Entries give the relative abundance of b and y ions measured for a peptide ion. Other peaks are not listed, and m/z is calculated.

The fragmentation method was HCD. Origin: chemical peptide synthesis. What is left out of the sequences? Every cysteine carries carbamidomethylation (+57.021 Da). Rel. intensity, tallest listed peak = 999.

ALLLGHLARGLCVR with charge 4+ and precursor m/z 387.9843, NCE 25
175.119; 20 y1 | 185.128; 90 b2 | 361.206; 120 y9^3 | 380.214; 180 y10^3 | 416.235; 40 y7^2 | 417.908; 290 y11^3 |
455.603; 420 y12^3 | 472.777; 150 y8^2 | 493.298; 60 y13^3 | 541.306; 70 y9^2 | 569.817; 999 y10^2 | 604.324; 10 y5 |
626.359; 500 y11^2 | 682.901; 50 y12^2

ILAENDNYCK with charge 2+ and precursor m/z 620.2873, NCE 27
147.113; 30 y1 | 227.175; 370 b2 | 298.213; 70 b3 | 307.143; 70 y2 | 427.255; 20 b4 | 470.207; 30 y3 |
507.203; 40 y8^2 | 563.745; 70 y9^2 | 584.250; 40 y4 | 699.277; 50 y5 | 813.320; 170 y6 | 942.362; 190 y7 |
1013.399; 999 y8 | 1126.483; 150 y9

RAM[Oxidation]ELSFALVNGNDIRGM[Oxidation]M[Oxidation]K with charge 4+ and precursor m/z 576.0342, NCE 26
309.157; 40 b5^2 | 352.673; 100 b6^2 | 375.181; 10 b3 | 384.199; 40 y6^2 | 422.869; 50 y11^3 | 426.208; 40 b7^2 |
460.564; 70 y12^3 | 461.726; 250 b8^2 | 504.223; 130 b4 | 518.268; 70 b9^2 | 527.244; 170 y9^2 | 533.266; 40 y14^3 |
567.802; 30 b10^2 | 584.266; 809 y10^2 | 617.308; 130 b5 | 633.800; 999 y11^2 | 690.342; 659 y12^2 | 704.340; 260 b6 |
725.861; 380 y13^2 | 767.390; 30 y6 | 799.395; 140 y14^2 | 842.911; 130 y15^2 | 851.408; 290 b7 | 922.445; 390 b8 |
1035.529; 160 b9

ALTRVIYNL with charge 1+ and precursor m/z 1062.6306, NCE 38
185.128; 577 b2 | 246.145; 115 y2 | 286.176; 346 b3 | 442.277; 999 b4 | 541.346; 230 b5 | 654.430; 115 b6 |
817.493; 192 b7 | 878.509; 77 y7 | 931.536; 211 b8